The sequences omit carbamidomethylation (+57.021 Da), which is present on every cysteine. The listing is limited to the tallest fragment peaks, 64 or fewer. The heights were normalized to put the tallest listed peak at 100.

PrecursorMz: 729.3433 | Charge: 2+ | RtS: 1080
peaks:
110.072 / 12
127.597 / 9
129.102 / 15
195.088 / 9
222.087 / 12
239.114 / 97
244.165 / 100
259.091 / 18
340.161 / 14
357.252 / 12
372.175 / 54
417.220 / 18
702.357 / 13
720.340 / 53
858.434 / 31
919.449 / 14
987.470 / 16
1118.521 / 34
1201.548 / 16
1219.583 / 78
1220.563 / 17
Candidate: THTMEGVIGDQNR
Match confidence: very strong
Next best: none in contention
Mods: none
Formula: C58H96N20O22S
Intensity explained: 59%
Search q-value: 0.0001
Species: Nezara viridula
Annotation: 239.114 is b2; 1219.583 is y11; 720.340 is precursor-H2O 2+; 1118.521 is y10; 858.434 is y8; 417.220 is y3; 987.470 is y9; 1201.548 is y11-H2O; 340.161 is b3; 702.357 is y6; 110.072 is imm(H)

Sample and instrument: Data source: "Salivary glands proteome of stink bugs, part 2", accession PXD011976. The sample under study is from Nezara viridula. Recorded for this sample: material: salivary glands; sex and stage: mature female; extract: soluble protein extract, trypsin digest. Digestion protease: trypsin. The mass spectrometer used for acquisition was Q Exactive Plus.